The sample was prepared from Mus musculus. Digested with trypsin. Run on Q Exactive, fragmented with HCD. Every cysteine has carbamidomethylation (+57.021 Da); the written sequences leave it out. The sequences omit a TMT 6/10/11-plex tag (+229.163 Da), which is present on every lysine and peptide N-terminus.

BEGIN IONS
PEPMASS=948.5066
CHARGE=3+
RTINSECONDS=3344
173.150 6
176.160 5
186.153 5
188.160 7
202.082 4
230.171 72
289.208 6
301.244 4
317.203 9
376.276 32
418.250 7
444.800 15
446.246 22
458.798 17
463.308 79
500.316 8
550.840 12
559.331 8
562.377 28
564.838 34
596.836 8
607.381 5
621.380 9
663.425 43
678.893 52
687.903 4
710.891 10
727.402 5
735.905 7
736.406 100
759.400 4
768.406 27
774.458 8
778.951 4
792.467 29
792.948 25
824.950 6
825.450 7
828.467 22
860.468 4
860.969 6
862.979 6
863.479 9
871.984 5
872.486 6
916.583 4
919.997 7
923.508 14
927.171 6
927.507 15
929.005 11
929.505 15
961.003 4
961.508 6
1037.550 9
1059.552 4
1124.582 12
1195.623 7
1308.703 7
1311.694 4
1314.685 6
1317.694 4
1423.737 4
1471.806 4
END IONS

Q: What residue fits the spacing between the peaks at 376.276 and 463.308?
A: Gap: 87.032 | Match: serine (S) | Residue mass: 87.032

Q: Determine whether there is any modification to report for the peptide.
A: Reportable modification: yes; oxidation on M5.

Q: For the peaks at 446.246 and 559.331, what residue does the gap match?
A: Observed difference: 113.085. Matching residue: leucine or isoleucine (L/I). Residue mass: 113.084.

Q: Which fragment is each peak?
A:
- 202.082: SN internal
- 230.171: tag ion
- 289.208: a1
- 317.203: b1
- 376.276: y1
- 418.250: a2
- 446.246: b2
- 458.798: b4^2
- 463.308: y2
- 559.331: b3
- 562.377: y3
- 596.836: b6^2
- 663.425: y4
- 710.891: b8^2
- 759.400: b9-H2O^2
- 768.406: b9^2
- 774.458: y5-H2O
- 792.467: y5
- 824.950: b10^2
- 825.450: b10^2 13C
- 860.468: b11^2
- 860.969: b11^2 13C
- 916.583: b4
- 923.508: y6
- 927.171: precursor-CH4SO^3
- 927.507: precursor-CH4SO^3 13C
- 961.003: b13^2
- 961.508: b13^2 13C
- 1037.550: y7
- 1124.582: y8
- 1195.623: y9
- 1308.703: y10
- 1423.737: y11
- 1471.806: b9-CH4SO

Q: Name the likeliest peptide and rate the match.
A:
* SELKM(+15.99)EIDDLASNMETVSK | secure

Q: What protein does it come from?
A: Myosin-4 (Myh4, Q5SX39), residues 1226 to 1244.

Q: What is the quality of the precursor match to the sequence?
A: By calculation the m/z is 948.5044, which means an error of +2.4 ppm.

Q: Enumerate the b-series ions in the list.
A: b1, b2, b3, b4, b6, b8, b9, b10, b11 and b13.

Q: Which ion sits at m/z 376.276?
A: m/z 376.276 corresponds to y1, i.e. the last residue (K), charge 1+.